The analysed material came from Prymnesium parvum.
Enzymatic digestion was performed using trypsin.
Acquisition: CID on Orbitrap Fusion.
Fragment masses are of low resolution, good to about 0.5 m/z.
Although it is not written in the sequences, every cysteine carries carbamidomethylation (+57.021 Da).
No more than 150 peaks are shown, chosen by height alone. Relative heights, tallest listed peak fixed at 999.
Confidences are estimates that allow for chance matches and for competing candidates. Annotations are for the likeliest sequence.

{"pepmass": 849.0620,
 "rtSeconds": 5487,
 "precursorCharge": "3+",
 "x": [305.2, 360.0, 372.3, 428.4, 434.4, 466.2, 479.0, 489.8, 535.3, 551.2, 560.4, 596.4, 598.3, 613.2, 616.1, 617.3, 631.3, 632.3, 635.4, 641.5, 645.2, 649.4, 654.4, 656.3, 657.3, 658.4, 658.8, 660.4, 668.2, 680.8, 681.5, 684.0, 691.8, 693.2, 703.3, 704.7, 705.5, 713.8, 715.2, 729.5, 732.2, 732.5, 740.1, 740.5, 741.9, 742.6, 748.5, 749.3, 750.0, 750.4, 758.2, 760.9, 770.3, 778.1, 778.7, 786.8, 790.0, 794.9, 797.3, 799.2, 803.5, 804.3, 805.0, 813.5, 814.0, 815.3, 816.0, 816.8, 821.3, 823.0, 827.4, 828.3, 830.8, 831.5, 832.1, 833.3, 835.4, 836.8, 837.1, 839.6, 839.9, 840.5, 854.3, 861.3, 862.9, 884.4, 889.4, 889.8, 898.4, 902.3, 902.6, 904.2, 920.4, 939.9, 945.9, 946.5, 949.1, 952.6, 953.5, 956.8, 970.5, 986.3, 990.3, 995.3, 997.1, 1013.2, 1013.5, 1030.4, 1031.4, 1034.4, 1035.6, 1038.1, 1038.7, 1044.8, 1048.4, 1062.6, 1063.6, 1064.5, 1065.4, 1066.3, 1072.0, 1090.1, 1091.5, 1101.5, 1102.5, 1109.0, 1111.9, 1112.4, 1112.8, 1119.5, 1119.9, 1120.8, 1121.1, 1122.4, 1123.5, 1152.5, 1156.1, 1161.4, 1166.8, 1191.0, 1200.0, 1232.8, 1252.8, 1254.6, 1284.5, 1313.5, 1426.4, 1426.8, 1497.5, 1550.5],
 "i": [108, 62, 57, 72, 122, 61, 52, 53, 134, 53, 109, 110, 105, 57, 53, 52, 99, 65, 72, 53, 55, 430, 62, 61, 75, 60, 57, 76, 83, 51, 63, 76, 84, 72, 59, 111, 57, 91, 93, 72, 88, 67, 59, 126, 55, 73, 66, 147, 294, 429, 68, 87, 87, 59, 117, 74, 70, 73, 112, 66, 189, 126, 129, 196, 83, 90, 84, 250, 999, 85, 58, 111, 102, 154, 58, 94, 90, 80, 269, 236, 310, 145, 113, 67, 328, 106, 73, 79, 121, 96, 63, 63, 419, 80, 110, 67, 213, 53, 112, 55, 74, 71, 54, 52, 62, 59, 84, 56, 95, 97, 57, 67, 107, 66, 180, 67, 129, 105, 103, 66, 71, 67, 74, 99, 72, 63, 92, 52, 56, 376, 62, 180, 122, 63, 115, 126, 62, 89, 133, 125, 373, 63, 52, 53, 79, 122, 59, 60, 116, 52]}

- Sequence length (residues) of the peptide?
  Residue count: 24.

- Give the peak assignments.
  305.2,y3 +SAK
434.4,y4 +E
535.3,y5 +T
649.4,y6 +N
750.4,y7 +T
821.3,y8 +A
920.4,y9 +V
1048.4,y10 +Q
1119.5,y11 +A
560.4,y11²⁺
1313.5,b12
657.3,b12²⁺
713.8,b13²⁺ +L
1497.5,b14 +A
749.3,b14²⁺
813.5,b15²⁺ +Q
862.9,b16²⁺ +V
898.4,b17²⁺ +A
949.1,b18²⁺ +T
1121.1,b21²⁺ +NTE
1200.0,b23²⁺ +SA
631.3,y6-H2O
1030.4,y10-H2O
1031.4,y10-NH3
1101.5,y11-H2O
740.5,b14-H2O²⁺
1191.0,b23-H2O²⁺

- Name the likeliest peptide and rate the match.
  GHAETSEQMNDILAQVATNTESAK 99%

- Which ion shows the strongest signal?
  Assignment for m/z 821.3: y8, i.e. the last 8 residues (ATNTESAK), charge 1+.

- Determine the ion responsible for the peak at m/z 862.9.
  Peak at m/z 862.9, assigned b16²⁺: the first 16 residues (GHAETSEQMNDILAQV), charge 2+.

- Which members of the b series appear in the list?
  b12, b13, b14, b15, b16, b17, b18, b21 and b23.